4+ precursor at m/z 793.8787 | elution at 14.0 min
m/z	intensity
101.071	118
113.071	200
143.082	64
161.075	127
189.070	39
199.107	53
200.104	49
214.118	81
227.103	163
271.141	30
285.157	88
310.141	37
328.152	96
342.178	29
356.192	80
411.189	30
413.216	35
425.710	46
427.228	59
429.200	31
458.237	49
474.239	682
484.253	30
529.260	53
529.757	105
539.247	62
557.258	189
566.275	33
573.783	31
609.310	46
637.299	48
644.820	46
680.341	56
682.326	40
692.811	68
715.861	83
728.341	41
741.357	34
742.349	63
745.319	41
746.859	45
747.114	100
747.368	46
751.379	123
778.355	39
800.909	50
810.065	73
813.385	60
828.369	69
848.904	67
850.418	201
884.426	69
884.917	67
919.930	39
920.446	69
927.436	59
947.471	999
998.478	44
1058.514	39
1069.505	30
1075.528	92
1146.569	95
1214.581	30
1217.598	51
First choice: GMPETTQPDKQC(pam)GQVAAAAAAQPPASHGPER (very weak, 35%)
Assigned peaks:
458.237: y4
682.326: y6
850.418: y8
425.710: y8++
947.471: y9
474.239: y9++
1075.528: y10
1146.569: y11
573.783: y11++
1217.598: y12
609.310: y12++
644.820: y13++
680.341: y14++
715.861: y15++
751.379: y16++
800.909: y17++
1214.581: y24++
810.065: y24+++
746.859: y29++++
189.070: b2
745.319: b7
1058.514: y10-NH3
529.260: y10-H2O++
529.757: y10-NH3++
161.075: a2
143.082: internal-AA
199.107: internal-PE-CO
200.104: internal-AQ
214.118: internal-AAA
227.103: internal-PE
271.141: internal-AAQ
285.157: internal-GQV
310.141: internal-PET-H2O
328.152: internal-PET
342.178: internal-AAAQ
356.192: internal-GQVA
429.200: internal-PETT
557.258: internal-PETTQ
101.071: Imm-Q
747.114: y29++++ isotope
747.368: y29++++ 2nd isotope

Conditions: This sample is of Homo sapiens origin. Sample details: strain: HEK293; material: cells; genotype: BAG3-FLAG + CaMKIIδ(D-S)-Myc overexpression; extract: anti-FLAG immunoprecipitate, BAG3 gel band, trypsin digest. Peptides were produced with trypsin as the protease. The instrument in this experiment was Q Exactive; ions were fragmented by HCD.